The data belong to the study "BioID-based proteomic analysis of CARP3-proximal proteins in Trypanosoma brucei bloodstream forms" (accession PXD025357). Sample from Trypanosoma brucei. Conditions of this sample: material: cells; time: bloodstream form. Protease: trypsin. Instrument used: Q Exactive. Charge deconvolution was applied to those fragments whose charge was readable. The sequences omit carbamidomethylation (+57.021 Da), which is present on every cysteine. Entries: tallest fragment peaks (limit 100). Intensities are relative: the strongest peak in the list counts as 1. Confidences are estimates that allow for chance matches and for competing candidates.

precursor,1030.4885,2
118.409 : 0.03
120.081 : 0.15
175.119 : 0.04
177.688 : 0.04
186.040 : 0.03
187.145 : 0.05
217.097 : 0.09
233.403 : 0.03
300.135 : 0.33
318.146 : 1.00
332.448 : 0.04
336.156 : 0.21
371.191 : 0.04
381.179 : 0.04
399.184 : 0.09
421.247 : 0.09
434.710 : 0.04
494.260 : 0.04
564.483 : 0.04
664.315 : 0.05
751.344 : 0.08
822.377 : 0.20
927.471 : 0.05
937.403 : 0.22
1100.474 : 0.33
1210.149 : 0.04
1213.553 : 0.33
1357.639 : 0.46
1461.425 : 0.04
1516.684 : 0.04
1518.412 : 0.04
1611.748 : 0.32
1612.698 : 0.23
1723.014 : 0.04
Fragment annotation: y6 = 664.315; y7 +S = 751.344; y8 +A = 822.377; y9 +D = 937.403; y10 +Y = 1100.474; y11 +L = 1213.553; y15 = 1611.748; b3 +FST = 336.156; b2-H2O = 217.097; b3-H2O = 318.146; int PDSV = 399.184; imm F = 120.081
Plausible peptides:
#1 FSTLPDSVLYDASADETTK [90%]
Mods: none
Calculated monoisotopic mass: 2058.9633 Da
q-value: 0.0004
Neutral mass: 2058.962 Da